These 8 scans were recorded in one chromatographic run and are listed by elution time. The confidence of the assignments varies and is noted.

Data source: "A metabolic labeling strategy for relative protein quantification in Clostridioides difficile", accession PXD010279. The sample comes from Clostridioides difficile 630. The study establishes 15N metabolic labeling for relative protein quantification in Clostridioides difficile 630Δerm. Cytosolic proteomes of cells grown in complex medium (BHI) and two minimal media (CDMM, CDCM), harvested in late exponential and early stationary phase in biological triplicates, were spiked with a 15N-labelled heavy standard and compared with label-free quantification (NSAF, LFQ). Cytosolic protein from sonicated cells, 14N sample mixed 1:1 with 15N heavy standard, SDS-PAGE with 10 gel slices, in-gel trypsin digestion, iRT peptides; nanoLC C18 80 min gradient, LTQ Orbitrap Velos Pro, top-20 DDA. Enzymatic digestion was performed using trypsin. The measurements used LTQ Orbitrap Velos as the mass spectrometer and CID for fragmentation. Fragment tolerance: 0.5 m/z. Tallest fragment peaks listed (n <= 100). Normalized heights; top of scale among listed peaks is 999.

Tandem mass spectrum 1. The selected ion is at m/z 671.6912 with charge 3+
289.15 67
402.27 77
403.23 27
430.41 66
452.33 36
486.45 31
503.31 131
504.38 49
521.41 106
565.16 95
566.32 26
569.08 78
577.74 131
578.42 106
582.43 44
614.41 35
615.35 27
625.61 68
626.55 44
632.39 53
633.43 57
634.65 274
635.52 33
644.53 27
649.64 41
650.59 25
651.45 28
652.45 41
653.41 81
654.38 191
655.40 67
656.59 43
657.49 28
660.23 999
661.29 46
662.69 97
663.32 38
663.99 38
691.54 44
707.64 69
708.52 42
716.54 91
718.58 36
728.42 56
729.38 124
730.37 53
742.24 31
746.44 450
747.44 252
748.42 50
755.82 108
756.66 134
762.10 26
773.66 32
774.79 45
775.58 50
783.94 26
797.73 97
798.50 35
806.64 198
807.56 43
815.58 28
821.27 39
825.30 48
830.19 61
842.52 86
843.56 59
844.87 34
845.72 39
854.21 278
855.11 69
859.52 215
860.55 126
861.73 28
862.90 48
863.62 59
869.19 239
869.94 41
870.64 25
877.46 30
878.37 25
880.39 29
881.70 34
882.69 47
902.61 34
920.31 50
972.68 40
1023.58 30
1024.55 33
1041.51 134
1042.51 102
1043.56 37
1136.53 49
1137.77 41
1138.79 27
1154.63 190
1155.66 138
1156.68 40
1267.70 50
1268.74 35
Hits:
1) QLINLSGEDALINETINR (prob. 0.99)
Fragment annotation:
y2	289.15
y3	402.27
y3 isotope	403.23
y4	503.31
y4 isotope	504.38
b10++	521.41
b11++	577.74
b5	582.43
y5	632.39
b12++	634.65
b6-H2O	651.45
y13++	716.54
y6-H2O	728.42
y6-NH3	729.38
y6-NH3 isotope	730.37
y6	746.44
y6 isotope	747.44
b14++	755.82
b15-H2O++	797.73
b15++	806.64
y7-NH3	842.52
y7-NH3 isotope	843.56
b16-H2O++	854.21
y7	859.52
y7 isotope	860.55
b10	1041.51
b10 isotope	1042.51
b11	1154.63
b11 isotope	1155.66
b12	1267.70
b12 isotope	1268.74

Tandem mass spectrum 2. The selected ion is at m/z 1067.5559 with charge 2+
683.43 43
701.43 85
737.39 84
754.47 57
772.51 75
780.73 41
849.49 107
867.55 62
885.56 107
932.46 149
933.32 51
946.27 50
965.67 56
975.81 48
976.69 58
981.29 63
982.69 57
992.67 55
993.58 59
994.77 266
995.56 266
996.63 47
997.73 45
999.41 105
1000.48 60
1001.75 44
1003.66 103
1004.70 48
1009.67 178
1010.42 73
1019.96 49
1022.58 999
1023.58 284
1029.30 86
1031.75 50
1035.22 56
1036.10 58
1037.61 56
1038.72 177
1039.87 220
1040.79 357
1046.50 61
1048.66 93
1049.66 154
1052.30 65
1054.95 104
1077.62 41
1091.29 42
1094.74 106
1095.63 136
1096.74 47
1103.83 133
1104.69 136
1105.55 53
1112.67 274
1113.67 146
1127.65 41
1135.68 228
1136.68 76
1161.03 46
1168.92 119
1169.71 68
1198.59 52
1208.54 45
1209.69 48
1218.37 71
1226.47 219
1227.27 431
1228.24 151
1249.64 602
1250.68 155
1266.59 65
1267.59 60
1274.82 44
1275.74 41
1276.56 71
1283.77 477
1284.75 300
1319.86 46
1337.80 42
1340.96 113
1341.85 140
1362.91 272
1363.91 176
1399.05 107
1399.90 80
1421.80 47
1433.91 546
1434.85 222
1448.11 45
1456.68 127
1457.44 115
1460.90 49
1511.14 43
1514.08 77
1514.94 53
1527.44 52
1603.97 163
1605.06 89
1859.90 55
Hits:
1) VGDSTAGIAINLPSTGLEYAGK (prob. 0.90)
Fragment annotation:
b8-H2O	683.43
b8	701.43
y7	737.39
b9-H2O	754.47
b9	772.51
b10-H2O	867.55
b10	885.56
y10	1022.58
y10 isotope	1023.58
b12-H2O	1094.74
b12-NH3	1095.63
b12-NH3 isotope	1096.74
b12	1112.67
b12 isotope	1113.67
y11	1135.68
y11 isotope	1136.68
b13	1209.69
y12	1249.64
y12 isotope	1250.68
y13	1362.91
y13 isotope	1363.91
y14	1433.91
y14 isotope	1434.85
y16	1603.97
y16 isotope	1605.06
b19	1859.90

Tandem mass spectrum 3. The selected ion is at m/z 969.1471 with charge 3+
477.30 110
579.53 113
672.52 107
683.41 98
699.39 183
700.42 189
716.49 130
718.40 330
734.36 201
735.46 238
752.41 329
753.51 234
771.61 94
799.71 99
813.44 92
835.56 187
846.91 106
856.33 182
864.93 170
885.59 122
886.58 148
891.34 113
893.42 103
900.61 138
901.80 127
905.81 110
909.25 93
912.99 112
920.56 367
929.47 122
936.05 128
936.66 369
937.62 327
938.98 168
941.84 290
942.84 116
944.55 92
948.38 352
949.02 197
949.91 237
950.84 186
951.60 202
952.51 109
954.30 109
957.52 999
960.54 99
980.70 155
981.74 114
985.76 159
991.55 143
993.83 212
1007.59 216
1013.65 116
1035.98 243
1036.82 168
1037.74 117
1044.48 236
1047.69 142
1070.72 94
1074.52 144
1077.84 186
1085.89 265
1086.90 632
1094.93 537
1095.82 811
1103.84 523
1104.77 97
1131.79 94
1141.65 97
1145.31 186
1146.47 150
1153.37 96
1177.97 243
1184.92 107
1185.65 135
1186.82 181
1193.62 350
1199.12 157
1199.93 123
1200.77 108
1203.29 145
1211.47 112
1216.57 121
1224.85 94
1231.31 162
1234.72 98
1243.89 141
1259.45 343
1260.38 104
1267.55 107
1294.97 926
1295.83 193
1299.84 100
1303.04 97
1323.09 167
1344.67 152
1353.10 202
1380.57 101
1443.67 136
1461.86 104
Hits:
1) MAVANNVPADIFKVELGEATTPEM(+15.99)VDK (prob. 0.75)
2) M(+15.99)AVANNVPADIFKVELGEATTPEMVDK (prob. 0.25)
Localization is not certain.
Fragment annotation (best match):
b7-NH3	683.41
b7	700.42
y13++	718.40
y6	734.36
y7	835.56
b17++	885.59
y16++	905.81
y8	936.66
b19++	985.76
y9	1007.59
b21++	1086.90
y20++	1103.84
y21++	1153.37
y11	1193.62
y23++	1267.55
y24++	1303.04
b25++	1323.09
b26++	1380.57

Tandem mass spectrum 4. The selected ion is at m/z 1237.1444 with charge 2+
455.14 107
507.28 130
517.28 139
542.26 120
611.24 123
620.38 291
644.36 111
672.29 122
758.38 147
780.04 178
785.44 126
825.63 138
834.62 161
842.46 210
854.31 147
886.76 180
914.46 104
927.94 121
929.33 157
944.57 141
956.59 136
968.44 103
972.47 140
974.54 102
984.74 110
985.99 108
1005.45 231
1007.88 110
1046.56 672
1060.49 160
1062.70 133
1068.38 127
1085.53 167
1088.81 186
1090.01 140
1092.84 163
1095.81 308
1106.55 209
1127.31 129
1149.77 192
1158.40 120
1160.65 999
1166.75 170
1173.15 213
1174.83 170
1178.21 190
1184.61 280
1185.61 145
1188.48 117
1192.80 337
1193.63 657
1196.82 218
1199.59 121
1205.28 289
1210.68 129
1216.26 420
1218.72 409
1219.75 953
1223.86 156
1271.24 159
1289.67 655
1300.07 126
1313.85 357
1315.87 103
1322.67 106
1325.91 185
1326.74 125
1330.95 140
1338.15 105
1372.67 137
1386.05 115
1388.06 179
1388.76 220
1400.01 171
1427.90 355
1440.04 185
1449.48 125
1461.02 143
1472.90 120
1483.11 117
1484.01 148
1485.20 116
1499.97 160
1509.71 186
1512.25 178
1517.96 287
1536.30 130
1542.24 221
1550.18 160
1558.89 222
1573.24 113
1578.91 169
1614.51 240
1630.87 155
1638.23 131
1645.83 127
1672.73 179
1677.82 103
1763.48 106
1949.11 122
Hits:
1) EVEALTSLIEVENPDTILQFGR (prob. 0.90)
Fragment annotation:
y4	507.28
b5	542.26
y5	620.38
y7	834.62
b9	956.59
y9	1046.56
b10	1085.53
y10	1160.65
b11-H2O	1166.75
b11	1184.61
b11 isotope	1185.61
y11	1289.67
b12	1313.85
y12	1388.76
b13	1427.90
y13	1517.96
y14	1630.87
b18-H2O	1949.11

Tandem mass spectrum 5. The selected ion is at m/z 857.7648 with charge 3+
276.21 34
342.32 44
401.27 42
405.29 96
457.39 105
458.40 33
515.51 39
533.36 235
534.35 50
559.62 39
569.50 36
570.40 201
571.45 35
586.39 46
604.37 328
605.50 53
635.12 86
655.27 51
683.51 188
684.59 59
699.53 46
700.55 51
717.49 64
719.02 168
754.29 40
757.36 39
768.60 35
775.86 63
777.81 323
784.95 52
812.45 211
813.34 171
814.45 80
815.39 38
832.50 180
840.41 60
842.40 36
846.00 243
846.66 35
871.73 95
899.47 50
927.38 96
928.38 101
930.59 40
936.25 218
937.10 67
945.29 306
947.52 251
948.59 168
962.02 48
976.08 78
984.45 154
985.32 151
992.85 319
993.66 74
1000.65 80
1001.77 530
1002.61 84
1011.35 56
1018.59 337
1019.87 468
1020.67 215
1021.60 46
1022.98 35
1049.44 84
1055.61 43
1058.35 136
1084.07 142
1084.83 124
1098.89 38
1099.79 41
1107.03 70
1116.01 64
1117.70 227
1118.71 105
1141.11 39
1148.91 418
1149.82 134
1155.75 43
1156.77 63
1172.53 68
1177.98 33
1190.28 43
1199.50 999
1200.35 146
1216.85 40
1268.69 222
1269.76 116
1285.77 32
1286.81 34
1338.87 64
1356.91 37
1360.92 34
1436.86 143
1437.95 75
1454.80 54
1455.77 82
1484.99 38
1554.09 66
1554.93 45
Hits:
1) DILDILEDNNISVVADDLAQETR (prob. 0.99)
Fragment annotation:
y2	276.21
b3	342.32
y3	405.29
b4	457.39
b4 isotope	458.40
y4	533.36
y4 isotope	534.35
b5	570.40
b5 isotope	571.45
y5-H2O	586.39
y5	604.37
y5 isotope	605.50
b11++	635.12
b6	683.51
b6 isotope	684.59
y6-H2O	699.53
y6	717.49
b13-H2O++	719.02
b14++	777.81
b7	812.45
y7	832.50
y16-H2O++	871.73
b17++	928.38
y8-NH3	930.59
y17-H2O++	936.25
y17++	945.29
y8	947.52
y8 isotope	948.59
b18++	984.45
y18++	1001.77
y9	1018.59
b19++	1019.87
y19++	1058.35
b20++	1084.07
y10	1117.70
y10 isotope	1118.71
b21++	1148.91
b10	1155.75
b22++	1199.50
b11	1268.69
b11 isotope	1269.76
y12-H2O	1285.77
b13	1454.80

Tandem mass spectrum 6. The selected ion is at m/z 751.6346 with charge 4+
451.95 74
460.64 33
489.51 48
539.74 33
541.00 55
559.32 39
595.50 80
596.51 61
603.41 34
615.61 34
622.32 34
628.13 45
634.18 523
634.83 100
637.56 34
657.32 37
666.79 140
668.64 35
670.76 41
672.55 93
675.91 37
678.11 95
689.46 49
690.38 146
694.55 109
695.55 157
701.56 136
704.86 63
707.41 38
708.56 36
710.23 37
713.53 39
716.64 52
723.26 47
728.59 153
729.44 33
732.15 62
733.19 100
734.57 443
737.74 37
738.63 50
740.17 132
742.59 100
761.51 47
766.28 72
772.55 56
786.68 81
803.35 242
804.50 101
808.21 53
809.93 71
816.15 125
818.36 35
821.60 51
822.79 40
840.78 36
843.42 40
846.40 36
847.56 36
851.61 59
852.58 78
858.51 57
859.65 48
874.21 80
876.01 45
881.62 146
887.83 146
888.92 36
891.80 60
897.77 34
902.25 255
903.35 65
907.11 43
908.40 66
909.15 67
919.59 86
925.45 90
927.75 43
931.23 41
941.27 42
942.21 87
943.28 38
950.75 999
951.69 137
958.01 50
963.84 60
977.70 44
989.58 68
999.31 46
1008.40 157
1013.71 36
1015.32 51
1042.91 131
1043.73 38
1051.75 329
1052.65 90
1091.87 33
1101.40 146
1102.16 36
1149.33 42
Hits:
1) DDISQMLVSDPTSIFYLTGVLIHPGER (prob. 0.99)
Fragment annotation:
b5	559.32
y5	595.50
y17+++	634.18
y18+++	672.55
y12++	678.11
b6 or y6-H2O	690.38
b13++	695.55
y19+++	701.56
y20+++	734.57
b7	803.35
b7 isotope	804.50
y7	821.60
y24+++	887.83
y16++ or b8	902.25
y25+++	925.45
y17++	950.75
b9	989.58
y18++	1008.40
y19++	1051.75
y20++	1101.40

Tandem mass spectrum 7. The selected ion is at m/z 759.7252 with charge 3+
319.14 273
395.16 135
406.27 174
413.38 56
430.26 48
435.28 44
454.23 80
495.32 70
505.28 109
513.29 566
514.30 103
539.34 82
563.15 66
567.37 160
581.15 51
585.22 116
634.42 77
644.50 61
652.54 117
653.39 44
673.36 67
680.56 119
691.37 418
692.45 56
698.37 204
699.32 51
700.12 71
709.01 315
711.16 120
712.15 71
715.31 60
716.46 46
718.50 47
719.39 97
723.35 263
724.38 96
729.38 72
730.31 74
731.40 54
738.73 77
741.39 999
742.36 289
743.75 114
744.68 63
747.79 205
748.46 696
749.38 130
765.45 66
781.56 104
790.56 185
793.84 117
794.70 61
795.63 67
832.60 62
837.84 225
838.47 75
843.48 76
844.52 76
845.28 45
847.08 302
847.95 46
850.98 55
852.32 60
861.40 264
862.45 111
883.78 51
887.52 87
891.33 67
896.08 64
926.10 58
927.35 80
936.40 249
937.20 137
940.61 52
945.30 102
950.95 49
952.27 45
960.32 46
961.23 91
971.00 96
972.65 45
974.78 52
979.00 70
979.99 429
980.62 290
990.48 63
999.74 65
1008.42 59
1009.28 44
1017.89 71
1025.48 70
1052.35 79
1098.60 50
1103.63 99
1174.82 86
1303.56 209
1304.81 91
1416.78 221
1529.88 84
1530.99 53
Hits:
1) ENLDILYELAEIIGGEVSGSR (prob. 0.99)
Fragment annotation:
y3	319.14
y4	406.27
b4-H2O	454.23
y5	505.28
b5-H2O	567.37
b5	585.22
y6	634.42
y13++	644.50
b11++	652.54
y7-H2O	673.36
y7	691.37
y7 isotope	692.45
b6	698.37
b6 isotope	699.32
y14++ or b12++	709.01
y8	748.46
y8 isotope	749.38
b13++	765.45
y15-H2O++	781.56
y15++	790.56
b14++	793.84
y16++	847.08
y9 or b7	861.40
b17++	936.40
y18++	961.23
b18-H2O++	971.00
b18++	979.99
b8	990.48
y11 or b9	1103.63
b11	1303.56
y14 or b12	1416.78
b13	1529.88
b13 isotope	1530.99

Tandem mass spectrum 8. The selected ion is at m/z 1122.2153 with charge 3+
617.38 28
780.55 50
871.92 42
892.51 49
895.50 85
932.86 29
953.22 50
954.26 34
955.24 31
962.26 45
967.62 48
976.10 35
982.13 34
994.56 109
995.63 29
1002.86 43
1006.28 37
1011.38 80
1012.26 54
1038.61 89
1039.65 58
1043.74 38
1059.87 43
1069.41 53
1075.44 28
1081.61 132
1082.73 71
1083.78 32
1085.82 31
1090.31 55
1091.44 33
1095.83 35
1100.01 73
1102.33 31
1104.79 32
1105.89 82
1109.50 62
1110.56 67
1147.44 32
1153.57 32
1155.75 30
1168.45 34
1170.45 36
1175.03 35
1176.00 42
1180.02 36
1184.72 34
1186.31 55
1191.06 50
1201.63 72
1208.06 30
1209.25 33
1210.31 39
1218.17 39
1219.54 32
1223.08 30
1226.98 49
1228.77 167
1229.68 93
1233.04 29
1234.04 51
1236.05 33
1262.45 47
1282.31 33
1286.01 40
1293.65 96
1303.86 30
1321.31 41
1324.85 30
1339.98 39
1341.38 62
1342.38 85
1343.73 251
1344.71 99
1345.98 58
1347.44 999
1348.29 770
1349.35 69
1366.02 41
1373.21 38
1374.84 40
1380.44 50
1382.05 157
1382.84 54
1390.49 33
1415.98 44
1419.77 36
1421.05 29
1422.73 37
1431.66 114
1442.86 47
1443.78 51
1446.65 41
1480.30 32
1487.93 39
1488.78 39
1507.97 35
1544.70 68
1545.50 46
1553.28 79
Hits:
1) LYNLVNTQLDKLGDGDYVDFSVDYNLENK (prob. 0.99)
Fragment annotation:
y5	617.38
y6	780.55
y7	895.50
y8	994.56
y8 isotope	995.63
y9	1081.61
y9 isotope	1082.73
y20++	1153.57
y10	1228.77
y10 isotope	1229.68
y11	1343.73
y11 isotope	1344.71
y24++	1382.05
b25++ or y25++	1431.66